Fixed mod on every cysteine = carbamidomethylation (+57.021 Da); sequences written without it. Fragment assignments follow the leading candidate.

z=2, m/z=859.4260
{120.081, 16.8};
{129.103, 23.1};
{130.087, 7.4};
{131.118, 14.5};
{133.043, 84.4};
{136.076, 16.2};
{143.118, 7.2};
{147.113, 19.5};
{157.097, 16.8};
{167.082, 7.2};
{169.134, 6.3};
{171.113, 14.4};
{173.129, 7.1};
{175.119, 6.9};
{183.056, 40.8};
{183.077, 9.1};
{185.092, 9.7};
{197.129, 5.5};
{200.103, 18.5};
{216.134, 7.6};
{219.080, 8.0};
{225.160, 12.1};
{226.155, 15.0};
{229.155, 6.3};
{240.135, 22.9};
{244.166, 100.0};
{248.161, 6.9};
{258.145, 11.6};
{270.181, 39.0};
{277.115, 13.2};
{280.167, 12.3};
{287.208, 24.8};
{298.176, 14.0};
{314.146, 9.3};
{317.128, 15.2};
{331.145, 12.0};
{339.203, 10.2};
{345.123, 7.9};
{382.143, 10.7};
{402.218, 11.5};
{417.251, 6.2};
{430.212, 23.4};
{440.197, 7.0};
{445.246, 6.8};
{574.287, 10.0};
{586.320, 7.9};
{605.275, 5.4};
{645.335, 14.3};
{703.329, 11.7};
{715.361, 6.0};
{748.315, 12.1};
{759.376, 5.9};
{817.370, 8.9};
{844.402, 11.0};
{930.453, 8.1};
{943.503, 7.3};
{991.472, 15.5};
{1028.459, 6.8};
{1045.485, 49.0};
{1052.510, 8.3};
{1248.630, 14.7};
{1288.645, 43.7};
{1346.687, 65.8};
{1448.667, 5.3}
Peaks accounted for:
y_1	147.113
y_2	244.166
y_5	586.320
y_6	715.361
y_7	844.402
y_8	991.472
y_11	1288.645
y_12	1448.667
b_2	157.097
b_3	270.181
b_4	430.212
y_1-NH3	130.087
y_2-H2O	226.155
a_2	129.103
a_4	402.218
internal PSL-H2O	280.167
internal PSL	298.176
internal GLC	331.145
internal CPS	345.123
internal PSLF	445.246
internal PSLFE	574.287
internal PSLFEE	703.329
imm(F)	120.081
imm(C(cam))	133.043
Shortlist:
1. VGLCPSLFEENLDPK, very strong
Precursor mass error: -1.1 ppm
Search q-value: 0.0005
Measured neutral mass: 1716.837 Da

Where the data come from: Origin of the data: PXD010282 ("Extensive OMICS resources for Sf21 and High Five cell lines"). Species listed for the study: Spodoptera frugiperda and Trichoplusia ni. Proteolysis: trypsin. Peaks come from MaxQuant's processed lists, in which most multiply charged fragments are given as 1+.